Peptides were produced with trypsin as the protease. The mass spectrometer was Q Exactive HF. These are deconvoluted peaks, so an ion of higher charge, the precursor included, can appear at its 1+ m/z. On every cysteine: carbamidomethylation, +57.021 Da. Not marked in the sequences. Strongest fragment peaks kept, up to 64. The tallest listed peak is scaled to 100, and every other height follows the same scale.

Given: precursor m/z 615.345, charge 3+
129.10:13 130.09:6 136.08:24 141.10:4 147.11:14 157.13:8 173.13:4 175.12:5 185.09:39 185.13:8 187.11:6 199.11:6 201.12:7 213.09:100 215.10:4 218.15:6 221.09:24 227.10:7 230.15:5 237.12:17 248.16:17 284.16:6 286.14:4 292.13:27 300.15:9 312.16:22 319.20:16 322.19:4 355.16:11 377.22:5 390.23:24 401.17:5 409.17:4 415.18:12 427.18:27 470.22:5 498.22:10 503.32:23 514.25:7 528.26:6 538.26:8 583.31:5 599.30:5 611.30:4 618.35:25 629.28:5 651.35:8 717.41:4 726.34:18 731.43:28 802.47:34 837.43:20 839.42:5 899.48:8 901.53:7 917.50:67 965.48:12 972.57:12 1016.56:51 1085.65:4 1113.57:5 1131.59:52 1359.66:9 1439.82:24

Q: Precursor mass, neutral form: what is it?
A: 1843.013 Da [(m/z − 1.00728) × 3].

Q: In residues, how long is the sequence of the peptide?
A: Its length is 17 residues.

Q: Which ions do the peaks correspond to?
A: 147.11 -> y1, 218.15 -> y2, 717.41 -> y6, 901.53 -> y8, 972.57 -> y9, 1085.65 -> y10, 1439.82 -> y13, 221.09 -> b2, 292.13 -> b3, 129.10 -> y1-H2O, 130.09 -> y1-NH3, 201.12 -> y2-NH3, 136.08 -> immonium Y

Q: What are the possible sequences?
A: YGAIPEQLAAIKELEAK
Reliability: firm

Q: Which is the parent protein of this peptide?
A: Clp R domain-containing protein (BJF96_g1739, A0A2J8CNB6), residues 521 to 537.

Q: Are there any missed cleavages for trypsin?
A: missed=1; after K12.

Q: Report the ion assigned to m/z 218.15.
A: At m/z 218.15 the ion is y2, which denotes the last 2 residues (AK), charge 1+.